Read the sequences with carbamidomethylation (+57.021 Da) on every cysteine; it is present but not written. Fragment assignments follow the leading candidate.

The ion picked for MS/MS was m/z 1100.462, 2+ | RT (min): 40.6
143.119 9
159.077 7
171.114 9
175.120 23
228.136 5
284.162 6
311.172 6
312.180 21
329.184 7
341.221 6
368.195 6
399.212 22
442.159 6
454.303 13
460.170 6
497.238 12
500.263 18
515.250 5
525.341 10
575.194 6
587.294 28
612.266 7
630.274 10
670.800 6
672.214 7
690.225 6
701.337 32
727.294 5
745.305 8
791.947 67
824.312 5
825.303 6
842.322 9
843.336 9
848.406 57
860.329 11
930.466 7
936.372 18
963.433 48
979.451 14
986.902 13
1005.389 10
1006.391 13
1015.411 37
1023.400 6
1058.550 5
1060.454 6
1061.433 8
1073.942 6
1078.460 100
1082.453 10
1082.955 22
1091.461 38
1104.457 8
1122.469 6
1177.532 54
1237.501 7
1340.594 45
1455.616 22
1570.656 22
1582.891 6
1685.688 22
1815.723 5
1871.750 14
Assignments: 175.120 (y(1) +R), 312.180 (y(2) +H), 399.212 (y(3) +S), 500.263 (y(4) +T), 587.294 (y(5) +S), 701.337 (y(6) +N), 848.406 (y(7) +F), 963.433 (y(8) +D), 1078.460 (y(9) +D), 1177.532 (y(10) +V), 1340.594 (y(11) +Y), 670.800 (y(11)^2), 1455.616 (y(12) +D), 1570.656 (y(13) +D), 1685.688 (y(14) +D), 843.336 (y(14)^2), 1871.750 (y(16) +GE), 936.372 (y(16)^2), 986.902 (y(17)^2 +T), 1015.411 (y(18)^2 +G), 171.114 (b(2) +GL), 228.136 (b(3) +G), 329.184 (b(4) +T), 515.250 (b(6) +GE), 630.274 (b(7) +D), 745.305 (b(8) +D), 860.329 (b(9) +D), 1023.400 (b(10) +Y), 1122.469 (b(11) +V), 1237.501 (b(12) +D), 1060.454 (y(9)-H2O), 1061.433 (y(9)-NH3), 311.172 (b(4)-H2O), 368.195 (b(5)-H2O), 497.238 (b(6)-H2O), 612.266 (b(7)-H2O), 727.294 (b(8)-H2O), 842.322 (b(9)-H2O), 1005.389 (b(10)-H2O), 1104.457 (b(11)-H2O), 143.119 (a(2)), 1091.461 (precursor-H2O^2), 159.077 (int GT)
Ranked matches:
* GLGTGEDDDYVDDFNSTSHR (prob. 99%)
Modified residues: none; Share of listed intensity explained: 78%; From protein: Centrosomal protein 43 (CEP43, O95684); Organism: Homo sapiens

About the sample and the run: Taxon: Homo sapiens. Fragment ions were generated by HCD.